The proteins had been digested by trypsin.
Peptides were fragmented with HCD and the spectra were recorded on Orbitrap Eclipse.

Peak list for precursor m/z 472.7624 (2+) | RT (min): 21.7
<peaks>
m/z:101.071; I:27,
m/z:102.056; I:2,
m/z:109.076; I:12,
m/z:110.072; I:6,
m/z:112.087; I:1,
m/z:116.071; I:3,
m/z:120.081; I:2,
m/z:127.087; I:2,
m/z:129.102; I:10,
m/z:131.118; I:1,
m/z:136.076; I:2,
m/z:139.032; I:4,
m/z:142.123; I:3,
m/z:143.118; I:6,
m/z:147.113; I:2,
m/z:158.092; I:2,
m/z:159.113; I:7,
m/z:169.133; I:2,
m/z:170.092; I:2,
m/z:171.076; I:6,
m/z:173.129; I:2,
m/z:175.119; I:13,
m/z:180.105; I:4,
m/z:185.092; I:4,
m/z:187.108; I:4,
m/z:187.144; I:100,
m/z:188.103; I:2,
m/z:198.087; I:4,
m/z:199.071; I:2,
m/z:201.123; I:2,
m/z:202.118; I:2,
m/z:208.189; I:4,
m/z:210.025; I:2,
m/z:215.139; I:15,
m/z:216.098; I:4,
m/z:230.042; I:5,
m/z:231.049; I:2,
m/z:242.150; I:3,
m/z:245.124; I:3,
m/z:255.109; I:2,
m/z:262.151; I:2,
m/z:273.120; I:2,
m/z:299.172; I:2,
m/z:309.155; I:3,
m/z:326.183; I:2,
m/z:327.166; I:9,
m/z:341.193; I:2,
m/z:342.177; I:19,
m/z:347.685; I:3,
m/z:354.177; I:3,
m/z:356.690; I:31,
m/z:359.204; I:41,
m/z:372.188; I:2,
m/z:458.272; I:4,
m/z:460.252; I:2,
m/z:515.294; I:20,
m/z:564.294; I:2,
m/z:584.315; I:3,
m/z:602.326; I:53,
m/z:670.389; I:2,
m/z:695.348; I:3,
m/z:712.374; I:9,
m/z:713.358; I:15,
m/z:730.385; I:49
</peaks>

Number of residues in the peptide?
The peptide has 9 residues.

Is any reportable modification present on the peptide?
No, none to report.

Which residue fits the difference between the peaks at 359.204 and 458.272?
The gap equals 99.068 and corresponds to valine (V), which has a residue mass of 99.068.

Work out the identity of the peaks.
175.12 is y1 | 262.15 is y2 | 359.20 is y3 | 458.27 is y4 | 515.29 is y5 | 602.33 is y6 | 730.39 is y7 | 215.14 is b2 | 158.09 is y1-NH3 | 245.12 is y2-NH3 | 341.19 is y3-H2O | 342.18 is y3-NH3 | 584.32 is y6-H2O | 712.37 is y7-H2O | 713.36 is y7-NH3 | 356.69 is y7-H2O^2 | 187.14 is a2 | 185.09 is int PS | 188.10 is int QS-CO | 198.09 is int QS-H2O | 216.10 is int QS | 242.15 is int LQ | 255.11 is int QSG-H2O | 273.12 is int QSG | 372.19 is int QSGV | 101.07 is imm Q | 112.09 is imm R-NH3

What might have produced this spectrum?
TLQSGVPSR
Conf.: confident, 99%

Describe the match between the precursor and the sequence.
Taking 472.7616 as the calculated m/z, the error equals +1.6 ppm.

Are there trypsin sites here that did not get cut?
Zero.